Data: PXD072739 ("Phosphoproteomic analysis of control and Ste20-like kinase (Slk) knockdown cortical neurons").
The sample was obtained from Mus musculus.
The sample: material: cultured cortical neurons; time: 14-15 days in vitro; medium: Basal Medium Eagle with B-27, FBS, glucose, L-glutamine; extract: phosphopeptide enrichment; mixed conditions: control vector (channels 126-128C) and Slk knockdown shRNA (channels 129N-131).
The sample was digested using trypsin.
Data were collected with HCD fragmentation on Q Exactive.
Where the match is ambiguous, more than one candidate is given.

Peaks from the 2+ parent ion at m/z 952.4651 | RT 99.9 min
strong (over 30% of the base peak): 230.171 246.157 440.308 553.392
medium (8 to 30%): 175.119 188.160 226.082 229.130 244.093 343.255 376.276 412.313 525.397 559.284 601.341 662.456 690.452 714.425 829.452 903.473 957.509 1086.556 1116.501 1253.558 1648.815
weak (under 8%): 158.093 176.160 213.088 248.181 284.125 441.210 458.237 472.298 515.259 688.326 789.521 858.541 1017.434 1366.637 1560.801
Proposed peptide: [+229.1629]-PLLHVS[+79.9663]MEETPDAR
Est. probability: 99%
Not ruled out: n/a
Monoisotopic mass: 1902.9114 Da; Share of listed intensity explained: 76%; Cleavages seen: 9 of 13; Source protein: Capping protein inhibiting regulator of actin like (Cracdl, E9Q3M9); Protein's organism: Mus musculus; Order taken from the database: P1-L2, S6-E8, P11-D12
Peak identities: 246.157: y2, 230.171: whole tag, 440.308: b2, 553.392: b3, 412.313: a2, 175.119: y1, 690.452: b4, 1253.558: y11-H3PO4, 903.473: parent-H3PO4²⁺, 1116.501: y10-H3PO4, 662.456: a4, 229.130: y2-NH3, 525.397: a3, 559.284: y5, 1017.434: y9-H3PO4, 441.210: y4-NH3, 1366.637: y12-H3PO4, 213.088: internal-PD, 458.237: y4, 1560.801: b12-H3PO4, 789.521: b5, 688.326: y6, 158.093: y1-NH3, 284.125: internal-PDA, 858.541: b6-H3PO4